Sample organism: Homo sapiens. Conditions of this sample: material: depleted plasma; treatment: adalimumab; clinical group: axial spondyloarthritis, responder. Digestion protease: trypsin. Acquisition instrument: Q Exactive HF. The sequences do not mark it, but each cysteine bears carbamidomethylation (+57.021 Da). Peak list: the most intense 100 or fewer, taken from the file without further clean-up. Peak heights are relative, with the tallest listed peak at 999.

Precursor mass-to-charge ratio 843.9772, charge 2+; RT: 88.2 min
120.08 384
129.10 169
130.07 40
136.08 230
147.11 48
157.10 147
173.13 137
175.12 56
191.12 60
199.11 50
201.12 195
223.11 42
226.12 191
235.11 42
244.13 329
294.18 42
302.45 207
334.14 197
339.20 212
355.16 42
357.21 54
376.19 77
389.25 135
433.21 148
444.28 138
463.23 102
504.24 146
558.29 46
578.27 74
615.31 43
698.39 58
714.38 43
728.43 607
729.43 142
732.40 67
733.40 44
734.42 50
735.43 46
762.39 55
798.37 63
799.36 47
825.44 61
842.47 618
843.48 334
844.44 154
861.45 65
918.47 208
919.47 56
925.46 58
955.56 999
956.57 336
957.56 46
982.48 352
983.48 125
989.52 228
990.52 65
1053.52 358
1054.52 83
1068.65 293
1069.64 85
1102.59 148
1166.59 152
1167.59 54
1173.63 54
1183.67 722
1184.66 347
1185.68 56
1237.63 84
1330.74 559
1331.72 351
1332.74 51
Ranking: {"GVSLFDIINPEIITR": "secure, 99%"}
Modifications: none
Monoisotopic mass: 1685.9352 Da
Share of listed intensity explained: 49%
Precursor neutral mass: 1685.940 Da
Order not shown by the fragments: G1-V2, I8-N9, P10-I12, I13-T14
Peak labels: 120.08 -> imm(F), 129.10 -> a2, 157.10 -> b2, 173.13 -> internal SL-28, 175.12 -> y1, 201.12 -> internal SL, 226.12 -> b3-18, 244.13 -> b3, 339.20 -> b4-18, 357.21 -> b4, 376.19 -> internal LFD, 389.25 -> y3, 714.38 -> b7-18, 728.43 -> y6, 729.43 -> y6+i, 732.40 -> b7, 733.40 -> b7+i, 825.44 -> y7-17, 955.56 -> y8, 956.57 -> y8+i, 1068.65 -> y9, 1183.67 -> y10, 1330.74 -> y11
Probable co-eluting peptide: SYTVAIAGYALAQM[Oxidation]GR (2+, m/z 844.43): 762.39 -> y7, 925.46 -> y8, 982.48 -> y9, 1053.52 -> y10